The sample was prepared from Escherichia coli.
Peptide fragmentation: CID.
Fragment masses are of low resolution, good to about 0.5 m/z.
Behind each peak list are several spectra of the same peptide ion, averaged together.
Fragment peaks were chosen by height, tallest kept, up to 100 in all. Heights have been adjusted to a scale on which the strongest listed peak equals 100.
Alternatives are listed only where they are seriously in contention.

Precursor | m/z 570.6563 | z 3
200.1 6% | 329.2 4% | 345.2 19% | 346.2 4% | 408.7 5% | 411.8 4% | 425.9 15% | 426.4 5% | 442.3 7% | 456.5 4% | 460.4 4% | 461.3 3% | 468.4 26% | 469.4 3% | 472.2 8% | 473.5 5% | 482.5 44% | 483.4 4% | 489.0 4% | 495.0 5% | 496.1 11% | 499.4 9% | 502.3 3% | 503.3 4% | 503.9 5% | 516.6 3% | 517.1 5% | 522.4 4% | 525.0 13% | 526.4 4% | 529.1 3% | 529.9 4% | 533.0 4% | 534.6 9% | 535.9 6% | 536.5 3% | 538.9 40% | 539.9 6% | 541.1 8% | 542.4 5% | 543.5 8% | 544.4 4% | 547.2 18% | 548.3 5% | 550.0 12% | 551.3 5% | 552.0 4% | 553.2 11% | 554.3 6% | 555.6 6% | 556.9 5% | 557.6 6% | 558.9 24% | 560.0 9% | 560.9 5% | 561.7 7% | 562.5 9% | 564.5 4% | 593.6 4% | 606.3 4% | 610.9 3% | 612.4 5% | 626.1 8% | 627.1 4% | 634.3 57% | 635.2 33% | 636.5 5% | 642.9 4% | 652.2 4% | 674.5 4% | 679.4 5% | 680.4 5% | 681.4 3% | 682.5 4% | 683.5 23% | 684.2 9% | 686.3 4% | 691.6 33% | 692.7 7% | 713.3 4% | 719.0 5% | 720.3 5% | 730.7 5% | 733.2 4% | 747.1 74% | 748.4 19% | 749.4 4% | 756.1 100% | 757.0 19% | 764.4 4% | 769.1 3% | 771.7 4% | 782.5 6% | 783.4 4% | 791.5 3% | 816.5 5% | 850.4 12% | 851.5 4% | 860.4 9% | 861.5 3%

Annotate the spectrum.
m/z 345.2: y3 +LGR
m/z 547.2: y5 +SD
m/z 634.3: y6 +S
m/z 860.4: y8 +II
m/z 499.4: y9²⁺ +H
m/z 550.0: y10²⁺ +T
m/z 691.6: y13²⁺ +LGI
m/z 756.1: y14²⁺ +E
m/z 200.1: b2 +AK
m/z 329.2: b3 +E
m/z 612.4: b6 +LGI
m/z 713.3: b7 +T
m/z 850.4: b8 +H
m/z 425.9: b8²⁺
m/z 482.5: b9²⁺ +I
m/z 538.9: b10²⁺ +I
m/z 683.5: b13²⁺ +SSD
m/z 548.3: y5 isotope
m/z 851.5: b8 isotope
m/z 861.5: y8 isotope

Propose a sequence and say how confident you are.
1. AKELGITHIISSDLGR, probability 0.99

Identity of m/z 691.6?
The peak at m/z 691.6 comes from y13²⁺, that is, the last 13 residues (LGITHIISSDLGR), charge 2+.